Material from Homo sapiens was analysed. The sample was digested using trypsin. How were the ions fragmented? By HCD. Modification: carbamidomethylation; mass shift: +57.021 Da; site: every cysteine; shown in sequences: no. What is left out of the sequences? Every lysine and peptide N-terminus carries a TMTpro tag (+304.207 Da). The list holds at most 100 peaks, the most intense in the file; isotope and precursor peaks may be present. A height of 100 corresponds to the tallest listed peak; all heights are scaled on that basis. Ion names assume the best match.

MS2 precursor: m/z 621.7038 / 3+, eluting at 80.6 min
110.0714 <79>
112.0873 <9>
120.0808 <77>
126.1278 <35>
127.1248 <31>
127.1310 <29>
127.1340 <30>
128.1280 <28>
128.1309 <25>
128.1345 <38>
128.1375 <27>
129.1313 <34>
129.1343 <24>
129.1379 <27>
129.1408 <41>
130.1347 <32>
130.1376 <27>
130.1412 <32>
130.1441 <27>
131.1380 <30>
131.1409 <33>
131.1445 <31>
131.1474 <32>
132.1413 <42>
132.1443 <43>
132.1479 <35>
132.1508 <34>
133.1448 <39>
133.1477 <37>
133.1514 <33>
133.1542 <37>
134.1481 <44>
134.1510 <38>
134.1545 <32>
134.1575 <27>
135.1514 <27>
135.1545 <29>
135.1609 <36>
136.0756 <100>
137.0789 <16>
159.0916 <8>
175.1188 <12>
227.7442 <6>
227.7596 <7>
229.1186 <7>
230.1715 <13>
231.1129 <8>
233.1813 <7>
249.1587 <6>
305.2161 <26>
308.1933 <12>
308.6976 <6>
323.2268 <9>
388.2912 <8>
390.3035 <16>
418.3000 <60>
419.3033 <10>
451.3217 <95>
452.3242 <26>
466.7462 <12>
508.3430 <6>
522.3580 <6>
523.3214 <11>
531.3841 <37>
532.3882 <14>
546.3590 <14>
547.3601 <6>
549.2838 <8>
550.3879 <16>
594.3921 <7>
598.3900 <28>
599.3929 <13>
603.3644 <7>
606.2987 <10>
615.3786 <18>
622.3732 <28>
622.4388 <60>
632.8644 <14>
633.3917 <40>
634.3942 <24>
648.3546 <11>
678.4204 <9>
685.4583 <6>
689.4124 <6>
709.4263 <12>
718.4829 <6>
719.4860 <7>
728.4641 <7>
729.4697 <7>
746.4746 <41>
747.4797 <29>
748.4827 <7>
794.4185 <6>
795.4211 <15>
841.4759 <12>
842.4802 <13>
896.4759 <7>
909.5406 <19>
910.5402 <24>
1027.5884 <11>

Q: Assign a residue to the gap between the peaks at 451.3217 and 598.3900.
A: A gap of 147.0683 fits phenylalanine (F), residue mass 147.0684.

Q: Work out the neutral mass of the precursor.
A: 1862.090 Da, which is the difference m/z − 1.00728 multiplied by 3.

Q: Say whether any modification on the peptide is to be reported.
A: None.

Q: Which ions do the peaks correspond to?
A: 136.0756 [imm Y], 451.3217 [y1], 120.0808 [imm F], 418.3000 [b1], 134.1481 [reporter], 132.1443 [reporter], 132.1413 [reporter], 746.4746 [b4], 129.1408 [reporter], 633.3917 [b3], 133.1448 [reporter], 128.1345 [reporter], 134.1510 [reporter], 133.1542 [reporter], 133.1477 [reporter], 135.1609 [reporter], 126.1278 [reporter], 132.1479 [reporter], 132.1508 [reporter], 129.1313 [reporter], 131.1409 [reporter], 133.1514 [reporter], 134.1545 [reporter], 130.1347 [reporter], 130.1412 [reporter], 131.1474 [reporter], 127.1248 [reporter], 131.1445 [reporter], 127.1340 [reporter], 131.1380 [reporter], 135.1545 [reporter], 747.4797 [b4 isotope], 127.1310 [reporter], 128.1280 [reporter], 598.3900 [y2], 130.1376 [reporter], 135.1514 [reporter], 134.1575 [reporter], 128.1375 [reporter], 129.1379 [reporter], 130.1441 [reporter], 452.3242 [y1 isotope], 305.2161 [intact tag], 128.1309 [reporter], 634.3942 [b3 isotope], 129.1343 [reporter], 909.5406 [b5], 615.3786 [b3-H2O], 390.3035 [a1], 137.0789 [imm Y isotope], 546.3590 [b2], 599.3929 [y2 isotope], 709.4263 [y3-NH3], 841.4759 [y4], 419.3033 [b1 isotope], 229.1186 [internal ID], 748.4827 [b4 2nd isotope], 728.4641 [b4-H2O], 718.4829 [a4], 547.3601 [b2 isotope]

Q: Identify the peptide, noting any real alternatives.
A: {"LQSLYIDQFK": "high"}

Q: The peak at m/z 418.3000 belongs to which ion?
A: m/z 418.3000 = b1; the first residue (L), charge 1+.